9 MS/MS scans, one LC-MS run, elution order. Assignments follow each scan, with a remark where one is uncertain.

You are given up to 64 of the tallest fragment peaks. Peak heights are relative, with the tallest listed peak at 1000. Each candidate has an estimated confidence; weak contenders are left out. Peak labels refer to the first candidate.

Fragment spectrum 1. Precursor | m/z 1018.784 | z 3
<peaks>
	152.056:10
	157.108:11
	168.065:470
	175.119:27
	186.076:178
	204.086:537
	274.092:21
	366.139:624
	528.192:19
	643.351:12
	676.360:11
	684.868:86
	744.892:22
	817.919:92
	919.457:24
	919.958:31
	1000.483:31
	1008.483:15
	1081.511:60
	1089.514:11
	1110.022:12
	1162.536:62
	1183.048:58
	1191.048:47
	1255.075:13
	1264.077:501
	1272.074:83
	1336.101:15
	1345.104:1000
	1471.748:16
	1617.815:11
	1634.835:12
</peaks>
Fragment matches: none made
Ranking: none found
Precursor neutral mass: 3053.330 Da

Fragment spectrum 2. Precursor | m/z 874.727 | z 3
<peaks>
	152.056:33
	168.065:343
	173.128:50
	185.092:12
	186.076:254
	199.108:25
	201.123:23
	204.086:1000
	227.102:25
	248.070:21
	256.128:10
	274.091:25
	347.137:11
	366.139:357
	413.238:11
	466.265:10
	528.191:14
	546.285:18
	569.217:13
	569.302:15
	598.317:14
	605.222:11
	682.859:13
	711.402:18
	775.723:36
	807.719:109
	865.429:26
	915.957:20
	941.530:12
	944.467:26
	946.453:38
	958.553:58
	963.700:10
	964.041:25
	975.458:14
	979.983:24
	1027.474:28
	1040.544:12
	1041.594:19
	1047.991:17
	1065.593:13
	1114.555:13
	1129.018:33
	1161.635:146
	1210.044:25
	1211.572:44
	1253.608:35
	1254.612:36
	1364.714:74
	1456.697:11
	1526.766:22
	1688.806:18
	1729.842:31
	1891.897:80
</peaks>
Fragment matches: ox HexNAc-2H2O (168.07), ox HexNAc-H2O (186.08), b2+ (199.11), ox HexNAc (204.09), ox HexHexNAc (366.14), b4+ (413.24), b5-H2O+ (466.27), ox Hex2HexNAc (528.19), b6+ (598.32), Y2++ (682.86), b7+ (711.40), Y0+ (958.55), Y1+ (1161.64), Y2+ (1364.71), Y3+ (1526.77), Y4+ (1688.81)
Ranking:
1. TPLTAN(+1663.61)ITK - 0.90
Monoisotopic mass: 2621.1577 Da
Intensity explained: 70%
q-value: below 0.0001
Precursor neutral mass: 2621.159 Da

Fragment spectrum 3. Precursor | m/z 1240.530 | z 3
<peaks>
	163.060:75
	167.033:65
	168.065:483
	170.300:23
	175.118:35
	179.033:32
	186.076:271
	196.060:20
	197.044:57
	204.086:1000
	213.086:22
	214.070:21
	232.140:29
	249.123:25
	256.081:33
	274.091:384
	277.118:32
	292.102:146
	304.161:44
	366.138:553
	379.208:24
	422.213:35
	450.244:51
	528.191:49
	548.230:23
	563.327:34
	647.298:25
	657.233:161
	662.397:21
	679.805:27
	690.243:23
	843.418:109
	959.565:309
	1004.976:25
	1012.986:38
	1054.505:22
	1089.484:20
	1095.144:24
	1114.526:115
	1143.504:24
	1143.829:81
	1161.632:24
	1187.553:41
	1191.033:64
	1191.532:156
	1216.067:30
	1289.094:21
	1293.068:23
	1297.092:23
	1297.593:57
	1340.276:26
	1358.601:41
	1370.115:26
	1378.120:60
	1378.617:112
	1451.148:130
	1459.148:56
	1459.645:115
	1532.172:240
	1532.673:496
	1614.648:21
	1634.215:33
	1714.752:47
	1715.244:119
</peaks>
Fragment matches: ox HexNAc-2H2O (168.07), y1+ (175.12), ox HexNAc-H2O (186.08), ox HexNAc (204.09), internal DP (213.09), y2+ (232.14), ox NeuAc-H2O (274.09), ox NeuAc (292.10), ox HexHexNAc (366.14), y3+ (379.21), y4+ (450.24), ox Hex2HexNAc (528.19), y5+ (563.33), ox HexHexNAcNeuAc (657.23), y6+ (662.40), y9+ (959.57), Y0++ (1012.99), Y1++ (1114.53), y11+ (1161.63), Y1+Fuc++ (1187.55), Y2++ (1216.07), Y2+Fuc++ (1289.09), Y3++ (1297.09), Y3++ 13C (1297.59), Y4++ (1378.12), Y4++ 13C (1378.62), Y5++ (1459.15), Y5++ 13C (1459.65)
Ranking:
1. SSC(+57.02)GKEN(+1694.60)TSDPSLVIAFGR - 0.90
Monoisotopic mass: 3718.5660 Da
Intensity explained: 65%
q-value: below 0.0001
Precursor neutral mass: 3718.568 Da

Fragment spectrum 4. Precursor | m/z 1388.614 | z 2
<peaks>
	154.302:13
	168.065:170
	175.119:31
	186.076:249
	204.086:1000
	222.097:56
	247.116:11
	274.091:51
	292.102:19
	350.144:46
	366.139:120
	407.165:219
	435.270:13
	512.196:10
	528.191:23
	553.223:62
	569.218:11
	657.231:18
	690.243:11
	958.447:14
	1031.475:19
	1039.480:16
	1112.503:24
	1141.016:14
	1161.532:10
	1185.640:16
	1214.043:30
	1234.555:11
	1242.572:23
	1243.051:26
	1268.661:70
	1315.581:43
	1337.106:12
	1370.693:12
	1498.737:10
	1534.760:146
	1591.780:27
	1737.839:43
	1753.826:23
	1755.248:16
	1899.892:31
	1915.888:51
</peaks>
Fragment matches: ox HexNAc-2H2O (168.07), y1+ (175.12), ox HexNAc-H2O (186.08), ox HexNAc (204.09), ox HexHexNAc (366.14), y3+ (435.27), ox HexHexNAcFuc (512.20), ox Hex2HexNAc (528.19), Y4++ (958.45), Y5++ (1039.48), Y0+ (1185.64), Y1+Fuc+ (1534.76), Y2+ (1591.78), Y2+Fuc+ (1737.84), Y3+ (1753.83), Y4+ (1915.89)
Ranking:
1. SYNVTSVLFR, glycosylated (about 1591 Da of glycan, composition uncertain) - 0.90
Precursor neutral mass: 2775.213 Da

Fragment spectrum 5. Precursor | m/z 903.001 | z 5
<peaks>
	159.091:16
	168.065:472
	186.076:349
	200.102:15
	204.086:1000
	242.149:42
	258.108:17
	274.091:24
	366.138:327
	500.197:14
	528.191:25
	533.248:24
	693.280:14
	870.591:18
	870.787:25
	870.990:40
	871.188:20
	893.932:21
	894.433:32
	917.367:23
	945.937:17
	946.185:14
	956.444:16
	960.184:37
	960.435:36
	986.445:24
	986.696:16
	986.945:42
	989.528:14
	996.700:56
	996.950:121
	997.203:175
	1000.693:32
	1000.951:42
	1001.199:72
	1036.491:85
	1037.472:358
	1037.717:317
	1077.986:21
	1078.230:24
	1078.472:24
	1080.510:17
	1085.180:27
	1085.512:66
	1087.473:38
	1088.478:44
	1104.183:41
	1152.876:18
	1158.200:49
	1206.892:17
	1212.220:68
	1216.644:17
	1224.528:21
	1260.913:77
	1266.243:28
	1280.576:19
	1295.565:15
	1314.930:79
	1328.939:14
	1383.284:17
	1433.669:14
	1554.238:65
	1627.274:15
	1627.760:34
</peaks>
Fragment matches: ox HexNAc-2H2O (168.07), ox HexNAc-H2O (186.08), ox HexNAc (204.09), b2+ (242.15), ox HexHexNAc (366.14), ox Hex2HexNAc (528.19), y4+ (533.25), y5+ (693.28), y7+ (917.37), y17-NH3++ (986.45), y17-NH3++ 13C (986.95), Y1+Fuc+++ (1085.18), Y1+Fuc+++ 13C (1085.51), y9+ (1087.47), y9+ 13C (1088.48), Y2+++ (1104.18), Y2+Fuc+++ (1152.88), Y3+++ (1158.20), Y4+++ (1212.22), y10+ (1224.53), Y5+++ (1266.24), y11+ (1295.57), Y1++ (1554.24), Y1+Fuc++ (1627.27)
Ranking:
1. IQGEEIVFHDLN(+1606.59)LTAHGISHC(+57.02)PTC(+57.02)R - 0.90
Monoisotopic mass: 4509.9674 Da
Intensity explained: 58%
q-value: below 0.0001
Precursor neutral mass: 4509.969 Da

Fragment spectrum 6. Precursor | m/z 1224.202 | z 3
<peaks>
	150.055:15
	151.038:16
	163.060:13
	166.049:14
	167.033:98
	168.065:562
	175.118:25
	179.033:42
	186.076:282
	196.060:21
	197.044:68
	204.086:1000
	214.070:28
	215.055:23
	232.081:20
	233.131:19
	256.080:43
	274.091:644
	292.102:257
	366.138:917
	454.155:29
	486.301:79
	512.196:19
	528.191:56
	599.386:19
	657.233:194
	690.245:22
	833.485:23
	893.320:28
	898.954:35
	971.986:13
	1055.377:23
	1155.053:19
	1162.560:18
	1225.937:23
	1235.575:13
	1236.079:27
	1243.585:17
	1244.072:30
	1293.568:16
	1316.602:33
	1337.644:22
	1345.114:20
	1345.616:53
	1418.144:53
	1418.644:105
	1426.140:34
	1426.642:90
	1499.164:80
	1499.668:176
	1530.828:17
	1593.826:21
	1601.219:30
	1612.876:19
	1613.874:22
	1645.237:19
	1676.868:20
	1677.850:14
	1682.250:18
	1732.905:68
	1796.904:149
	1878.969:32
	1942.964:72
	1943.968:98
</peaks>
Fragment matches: ox HexNAc-2H2O (168.07), y1+ (175.12), ox HexNAc-H2O (186.08), ox HexNAc (204.09), a2+ (233.13), ox HexHexNAc (366.14), y4+ (486.30), ox HexHexNAcFuc (512.20), ox Hex2HexNAc (528.19), y5+ (599.39), y7+ (833.49), Y1++ (898.95), Y1+Fuc++ (971.99), Y4++ (1162.56), Y5++ (1243.59), Y0+ (1593.83), Y1+ (1796.90), Y1+Fuc+ (1942.96), Y1+Fuc+ 13C (1943.97)
Ranking:
1. M(+15.99)IENGSLSFLPTLR, glycosylated (about 2077 Da of glycan, composition uncertain) - 0.90
Precursor neutral mass: 3669.584 Da

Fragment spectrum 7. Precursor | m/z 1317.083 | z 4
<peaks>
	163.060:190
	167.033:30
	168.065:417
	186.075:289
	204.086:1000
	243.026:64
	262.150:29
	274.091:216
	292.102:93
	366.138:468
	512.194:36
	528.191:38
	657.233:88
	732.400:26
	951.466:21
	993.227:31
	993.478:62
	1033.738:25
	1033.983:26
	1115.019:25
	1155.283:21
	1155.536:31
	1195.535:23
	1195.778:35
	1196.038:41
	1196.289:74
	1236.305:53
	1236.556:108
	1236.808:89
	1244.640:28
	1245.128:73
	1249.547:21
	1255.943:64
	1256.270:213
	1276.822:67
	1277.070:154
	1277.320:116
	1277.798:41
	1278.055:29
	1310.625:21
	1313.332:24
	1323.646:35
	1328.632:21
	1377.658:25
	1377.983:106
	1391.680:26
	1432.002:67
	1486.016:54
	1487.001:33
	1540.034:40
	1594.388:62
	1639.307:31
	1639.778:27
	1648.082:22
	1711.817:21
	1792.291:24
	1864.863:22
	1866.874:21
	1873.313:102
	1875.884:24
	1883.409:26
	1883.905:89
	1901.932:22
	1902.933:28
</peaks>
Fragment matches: none made
Ranking: no confident match
Precursor neutral mass: 5264.303 Da

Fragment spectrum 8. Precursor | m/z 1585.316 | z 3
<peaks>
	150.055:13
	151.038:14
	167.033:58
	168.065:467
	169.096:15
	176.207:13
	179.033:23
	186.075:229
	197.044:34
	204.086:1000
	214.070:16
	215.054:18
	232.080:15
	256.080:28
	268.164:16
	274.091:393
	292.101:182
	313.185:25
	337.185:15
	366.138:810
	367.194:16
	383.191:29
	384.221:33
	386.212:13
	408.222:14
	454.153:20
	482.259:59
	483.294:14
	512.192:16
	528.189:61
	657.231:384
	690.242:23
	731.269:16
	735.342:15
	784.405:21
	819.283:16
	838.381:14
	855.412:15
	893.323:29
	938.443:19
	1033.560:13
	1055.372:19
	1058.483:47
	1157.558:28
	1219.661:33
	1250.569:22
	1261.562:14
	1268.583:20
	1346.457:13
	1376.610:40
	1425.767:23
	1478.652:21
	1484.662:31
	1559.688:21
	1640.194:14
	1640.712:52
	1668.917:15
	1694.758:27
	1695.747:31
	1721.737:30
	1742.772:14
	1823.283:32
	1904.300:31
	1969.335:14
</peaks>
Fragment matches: none made
Ranking: no reliable match
Precursor neutral mass: 4752.926 Da

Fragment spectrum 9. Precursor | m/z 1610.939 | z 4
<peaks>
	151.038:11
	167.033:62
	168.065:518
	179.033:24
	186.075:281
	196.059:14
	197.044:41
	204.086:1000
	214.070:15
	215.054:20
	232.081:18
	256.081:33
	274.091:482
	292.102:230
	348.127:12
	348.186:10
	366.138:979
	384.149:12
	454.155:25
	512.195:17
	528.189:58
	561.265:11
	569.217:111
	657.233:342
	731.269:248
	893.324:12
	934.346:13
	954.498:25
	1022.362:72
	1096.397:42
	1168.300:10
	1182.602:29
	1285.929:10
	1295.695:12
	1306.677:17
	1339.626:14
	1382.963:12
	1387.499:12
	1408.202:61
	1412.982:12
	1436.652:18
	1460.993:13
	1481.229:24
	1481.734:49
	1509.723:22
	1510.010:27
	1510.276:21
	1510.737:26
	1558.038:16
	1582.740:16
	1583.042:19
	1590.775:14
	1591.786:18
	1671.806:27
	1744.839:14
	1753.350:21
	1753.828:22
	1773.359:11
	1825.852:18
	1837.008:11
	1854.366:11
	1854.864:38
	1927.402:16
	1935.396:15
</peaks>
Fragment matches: ox HexNAc-2H2O (168.07), ox HexNAc-H2O (186.08), ox HexNAc (204.09), ox NeuAc-H2O (274.09), ox NeuAc (292.10), y3+ (348.19), ox HexHexNAc (366.14), ox HexHexNAcFuc (512.20), ox Hex2HexNAc (528.19), b5+ (561.27), ox HexHexNAcNeuAc (657.23), y8+ (954.50), y10+ (1182.60), y11+ (1295.70), Y0++ (1306.68), Y1++ (1408.20), Y1+Fuc++ (1481.23), Y1+Fuc++ 13C (1481.73), Y3++ (1590.78), Y4++ (1671.81)
Ranking:
1. AFENVTDLQWLILDHNLLENSK with an N-glycan of about 3826 Da, composition not settled, taking the precursor as the M+2 isotope peak - 0.90
Precursor neutral mass: 6439.727 Da

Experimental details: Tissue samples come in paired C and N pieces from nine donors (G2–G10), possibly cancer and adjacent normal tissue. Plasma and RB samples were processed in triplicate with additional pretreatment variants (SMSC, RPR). The digest was prepared with trypsin. Method used for fragmentation: HCD.